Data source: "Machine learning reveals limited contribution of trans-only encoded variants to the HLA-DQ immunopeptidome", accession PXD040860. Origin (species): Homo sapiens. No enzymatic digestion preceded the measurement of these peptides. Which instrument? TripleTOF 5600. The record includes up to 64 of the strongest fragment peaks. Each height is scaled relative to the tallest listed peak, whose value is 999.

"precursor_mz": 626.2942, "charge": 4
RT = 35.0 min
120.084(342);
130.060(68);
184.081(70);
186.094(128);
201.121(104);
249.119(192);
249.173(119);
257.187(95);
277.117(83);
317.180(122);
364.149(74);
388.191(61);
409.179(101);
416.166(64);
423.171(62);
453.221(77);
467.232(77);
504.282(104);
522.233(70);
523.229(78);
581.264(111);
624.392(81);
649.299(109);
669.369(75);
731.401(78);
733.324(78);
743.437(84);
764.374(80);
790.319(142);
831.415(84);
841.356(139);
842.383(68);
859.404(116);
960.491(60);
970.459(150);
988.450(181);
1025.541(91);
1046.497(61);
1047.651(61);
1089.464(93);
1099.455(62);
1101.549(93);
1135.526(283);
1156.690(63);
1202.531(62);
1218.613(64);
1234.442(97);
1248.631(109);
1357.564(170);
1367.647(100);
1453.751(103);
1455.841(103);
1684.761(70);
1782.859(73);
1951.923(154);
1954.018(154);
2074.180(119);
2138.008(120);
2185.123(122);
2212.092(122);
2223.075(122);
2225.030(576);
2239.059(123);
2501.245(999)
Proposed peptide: FESWMHHWLLFEMSRHSLE
Confidence: 90%
Molecular formula: C116H160N30O29S2
Calculated monoisotopic mass: 2501.1409 Da
Precursor mass error: +2.7 ppm
Intensity explained: 31%
Backbone bonds with an ion: 6 of 18
Protein: HLA class II histocompatibility antigen gamma chain (CD74, P04233)
Location: 181-199
Assigned peaks:
a1 120.084
a2 249.119
b2 277.117
b3 364.149
y4-H2O 467.232
y7-NH3 842.383
y7 859.404
y8-H2O 970.459
y8 988.450
y9 1135.526
y10 1248.631
b10 1367.647
b16-NH3 2138.008
b17-NH3 2225.030